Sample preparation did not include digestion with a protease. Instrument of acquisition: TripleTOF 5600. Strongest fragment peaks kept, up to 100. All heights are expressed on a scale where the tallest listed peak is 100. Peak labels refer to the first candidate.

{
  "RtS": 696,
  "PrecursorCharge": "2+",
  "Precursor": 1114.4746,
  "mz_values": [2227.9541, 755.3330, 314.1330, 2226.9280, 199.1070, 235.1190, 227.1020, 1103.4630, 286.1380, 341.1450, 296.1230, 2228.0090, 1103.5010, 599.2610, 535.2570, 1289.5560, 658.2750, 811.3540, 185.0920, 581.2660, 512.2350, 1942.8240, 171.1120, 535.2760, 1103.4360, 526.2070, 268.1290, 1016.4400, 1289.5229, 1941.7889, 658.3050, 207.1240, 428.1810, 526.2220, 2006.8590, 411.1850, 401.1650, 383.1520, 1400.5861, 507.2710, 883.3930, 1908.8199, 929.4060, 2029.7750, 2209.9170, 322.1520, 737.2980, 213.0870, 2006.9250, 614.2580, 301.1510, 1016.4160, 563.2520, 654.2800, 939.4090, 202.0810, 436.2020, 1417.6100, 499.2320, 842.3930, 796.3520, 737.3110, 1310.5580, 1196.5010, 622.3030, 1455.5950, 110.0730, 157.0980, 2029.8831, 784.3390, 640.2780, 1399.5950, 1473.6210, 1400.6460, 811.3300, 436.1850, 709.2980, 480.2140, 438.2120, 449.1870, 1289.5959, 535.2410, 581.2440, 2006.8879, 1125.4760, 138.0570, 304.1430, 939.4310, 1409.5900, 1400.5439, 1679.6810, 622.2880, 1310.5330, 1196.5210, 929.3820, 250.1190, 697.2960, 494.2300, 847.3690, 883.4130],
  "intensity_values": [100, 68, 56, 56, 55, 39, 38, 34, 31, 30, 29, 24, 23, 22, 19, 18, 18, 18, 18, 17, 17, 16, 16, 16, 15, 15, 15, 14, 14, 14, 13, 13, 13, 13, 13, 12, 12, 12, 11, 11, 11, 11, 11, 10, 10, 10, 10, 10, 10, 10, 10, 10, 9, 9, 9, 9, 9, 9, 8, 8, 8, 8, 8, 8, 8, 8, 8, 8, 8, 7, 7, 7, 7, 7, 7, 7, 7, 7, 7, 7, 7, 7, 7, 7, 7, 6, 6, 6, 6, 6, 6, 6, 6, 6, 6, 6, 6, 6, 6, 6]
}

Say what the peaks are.
658.2750 y(6) | 755.3330 y(7) | 929.4060 y(9) | 1016.4160 y(10) | 1103.4630 y(11) | 1289.5229 y(12) | 1417.6100 y(13) | 709.2980 y(13)++ | 1942.8240 y(18) | 199.1070 b(2) | 286.1380 b(3) | 512.2350 b(5) | 599.2610 b(6) | 811.3540 b(8) | 939.4090 b(9) | 1125.4760 b(10) | 1473.6210 b(14) | 1908.8199 b(18) | 640.2780 y(6)-H2O | 737.3110 y(7)-H2O | 1399.5950 y(13)-H2O | 1400.5861 y(13)-NH3 | 268.1290 b(3)-H2O | 494.2300 b(5)-H2O | 581.2660 b(6)-H2O | 1455.5950 b(14)-H2O | 171.1120 a(2) | 296.1230 int. SPE-H2O | 301.1510 int. SNV | 304.1430 int. SPH-H2O | 314.1330 int. SPE | 322.1520 int. SPH | 341.1450 int. PDQ | 401.1650 int. SPES | 411.1850 int. PSPE | 428.1810 int. SPDQ | 438.2120 int. HSNV | 614.2580 int. PDQWS | 110.0730 H immonium

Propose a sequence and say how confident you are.
  TPSPESPDQWSSSSPHSNVSD (very strong, 99%)

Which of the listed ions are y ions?
y6, y7, y9, y10, y11, y12, y13 and y18.

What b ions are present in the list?
b2, b3, b5, b6, b8, b9, b10, b14 and b18.

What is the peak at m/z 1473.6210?
m/z 1473.6210 corresponds to b(14), i.e. the first 14 residues (TPSPESPDQWSSSS), charge 1+.